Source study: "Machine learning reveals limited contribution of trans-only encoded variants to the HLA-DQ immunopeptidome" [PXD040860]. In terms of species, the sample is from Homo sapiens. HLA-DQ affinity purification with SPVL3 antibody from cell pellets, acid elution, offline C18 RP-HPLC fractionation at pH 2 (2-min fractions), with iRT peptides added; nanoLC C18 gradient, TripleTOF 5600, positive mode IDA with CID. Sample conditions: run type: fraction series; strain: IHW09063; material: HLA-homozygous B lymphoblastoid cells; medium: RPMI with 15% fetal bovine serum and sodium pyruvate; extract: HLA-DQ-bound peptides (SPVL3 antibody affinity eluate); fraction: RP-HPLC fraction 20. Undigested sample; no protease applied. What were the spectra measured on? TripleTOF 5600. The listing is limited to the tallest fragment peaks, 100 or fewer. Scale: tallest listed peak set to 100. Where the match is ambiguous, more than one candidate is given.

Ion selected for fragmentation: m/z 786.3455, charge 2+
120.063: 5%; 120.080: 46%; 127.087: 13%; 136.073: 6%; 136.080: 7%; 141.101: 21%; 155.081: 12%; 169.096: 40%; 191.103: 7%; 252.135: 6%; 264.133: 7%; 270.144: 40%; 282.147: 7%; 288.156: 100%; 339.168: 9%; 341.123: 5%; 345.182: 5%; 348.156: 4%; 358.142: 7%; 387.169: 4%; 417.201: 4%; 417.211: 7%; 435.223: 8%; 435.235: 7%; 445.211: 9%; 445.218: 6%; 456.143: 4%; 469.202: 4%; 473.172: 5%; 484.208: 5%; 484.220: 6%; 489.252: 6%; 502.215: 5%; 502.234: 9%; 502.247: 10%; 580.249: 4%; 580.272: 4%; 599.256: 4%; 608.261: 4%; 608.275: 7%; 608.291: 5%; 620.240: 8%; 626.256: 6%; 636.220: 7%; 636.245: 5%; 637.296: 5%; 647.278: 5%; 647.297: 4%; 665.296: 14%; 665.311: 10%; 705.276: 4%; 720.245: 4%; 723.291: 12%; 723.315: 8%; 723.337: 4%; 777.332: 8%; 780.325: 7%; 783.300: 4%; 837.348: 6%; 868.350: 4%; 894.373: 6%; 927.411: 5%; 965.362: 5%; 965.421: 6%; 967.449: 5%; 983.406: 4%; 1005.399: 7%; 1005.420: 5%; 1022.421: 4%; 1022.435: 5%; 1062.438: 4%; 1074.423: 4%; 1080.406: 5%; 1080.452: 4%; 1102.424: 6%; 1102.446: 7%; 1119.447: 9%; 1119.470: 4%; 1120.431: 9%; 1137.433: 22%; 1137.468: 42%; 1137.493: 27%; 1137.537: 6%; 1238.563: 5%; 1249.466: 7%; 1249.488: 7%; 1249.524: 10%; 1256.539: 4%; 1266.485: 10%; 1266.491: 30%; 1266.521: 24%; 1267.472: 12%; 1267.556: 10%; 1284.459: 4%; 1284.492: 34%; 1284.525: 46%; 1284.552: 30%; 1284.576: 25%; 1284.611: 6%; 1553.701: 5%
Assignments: 120.063 = y1; 120.080 = Imm-F; 127.087 = a2; 136.073 = Imm-Y; 141.101 = PA-CO internal; 155.081 = b2; 169.096 = PA internal; 191.103 = y2; 252.135 = b3; 264.133 = PPS-H2O internal; 270.144 = y3-H2O; 282.147 = PPS internal; 288.156 = y3; 339.168 = b4; 348.156 = PSY internal; 358.142 = DNQ internal; 417.211 = y4-H2O; 435.223 = y4; 445.211 = PPSY internal; 484.220 = b5-H2O; 502.234 = b5; 608.275 = PPSYY internal; 626.256 = PSYYD internal; 637.296 = a6; 647.278 = b6-H2O; 665.296 = b6; 723.291 = PPSYYD internal; 777.332 = precursor-H2O++; 780.325 = b7; 894.373 = b8; 1005.399 = b9-NH3; 1022.421 = b9; 1119.447 = b10-H2O; 1120.431 = b10-NH3; 1137.433 = b10; 1256.539 = a11; 1266.521 = b11-H2O; 1267.472 = b11-NH3; 1284.525 = b11
Suggested sequence: GPPSYYDNQDFPAT
Posterior probability: 99%
Mods: none
Molecular formula: C71H94N16O25
Monoisotopic mass: 1570.6576 Da
Error: +12.0 ppm
Bonds covered: 12 of 13
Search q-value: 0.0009
From protein: Protein lifeguard 1 (GRINA, Q7Z429)
Protein positions: 137-150
Taxon: Homo sapiens